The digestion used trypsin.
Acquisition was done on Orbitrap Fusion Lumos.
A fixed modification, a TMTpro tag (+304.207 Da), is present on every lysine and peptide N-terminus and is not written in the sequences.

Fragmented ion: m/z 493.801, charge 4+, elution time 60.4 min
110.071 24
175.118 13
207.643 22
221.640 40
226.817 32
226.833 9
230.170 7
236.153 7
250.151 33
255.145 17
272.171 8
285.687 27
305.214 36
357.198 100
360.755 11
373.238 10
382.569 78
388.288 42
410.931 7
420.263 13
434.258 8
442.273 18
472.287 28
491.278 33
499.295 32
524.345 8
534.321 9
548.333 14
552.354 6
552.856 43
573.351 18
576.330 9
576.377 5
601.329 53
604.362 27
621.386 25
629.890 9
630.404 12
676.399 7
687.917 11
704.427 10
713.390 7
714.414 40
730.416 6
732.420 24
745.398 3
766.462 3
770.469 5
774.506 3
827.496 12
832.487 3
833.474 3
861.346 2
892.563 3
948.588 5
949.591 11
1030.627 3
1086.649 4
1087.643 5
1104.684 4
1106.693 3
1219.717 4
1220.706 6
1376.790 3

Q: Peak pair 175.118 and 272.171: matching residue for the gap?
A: Delta = 97.053; match: proline (P) (residue mass 97.053).

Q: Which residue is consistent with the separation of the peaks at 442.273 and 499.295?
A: Subtraction gives 57.022, which matches the residue mass of glycine (G) (57.021).

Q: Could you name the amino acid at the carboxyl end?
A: Arginine (R).

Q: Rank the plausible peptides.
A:
- HGVDKLLEVTPR (near certain)

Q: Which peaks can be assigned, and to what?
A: 357.198 b4++, 382.569 b5+++, 601.329 y5+, 221.640 b1++, 714.414 y6+, 305.214 whole tag, 250.151 b2++, 499.295 b2+, 472.287 y4+, 110.071 imm. H, 573.351 b5++, 442.273 b1+, 255.145 y2-NH3+, 548.333 DK internal, 175.118 y1+, 420.263 b6+++, 630.404 y8++, 827.496 y7+, 687.917 y9++, 704.427 GVDK internal, 629.890 b6++, 272.171 y2+, 713.390 b4+, 774.506 DKLL internal